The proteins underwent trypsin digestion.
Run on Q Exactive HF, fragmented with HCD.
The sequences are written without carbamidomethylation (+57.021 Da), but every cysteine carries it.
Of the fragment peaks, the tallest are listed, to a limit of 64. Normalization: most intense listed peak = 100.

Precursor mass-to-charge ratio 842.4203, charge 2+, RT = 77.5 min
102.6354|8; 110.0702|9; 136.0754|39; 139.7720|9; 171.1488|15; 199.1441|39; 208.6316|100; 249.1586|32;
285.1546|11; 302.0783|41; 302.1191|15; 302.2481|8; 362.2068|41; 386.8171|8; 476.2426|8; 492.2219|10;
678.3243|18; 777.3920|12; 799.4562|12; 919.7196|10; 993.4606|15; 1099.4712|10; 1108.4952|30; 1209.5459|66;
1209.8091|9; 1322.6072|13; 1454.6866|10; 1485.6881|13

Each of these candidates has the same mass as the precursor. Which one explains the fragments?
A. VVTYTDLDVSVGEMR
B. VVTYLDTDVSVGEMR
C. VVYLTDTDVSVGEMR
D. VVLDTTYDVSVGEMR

Select C (VVYLTDTDVSVGEMR).

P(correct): 0.99
Fragment assignments: 1209.5459 = y11+; 362.2068 = b3+; 199.1441 = b2+; 136.0754 = immonium Y; 1108.4952 = y10+; 678.3243 = y6+; 993.4606 = y9+; 171.1488 = a2+; 1485.6881 = y13+; 777.3920 = y7+; 492.2219 = y4+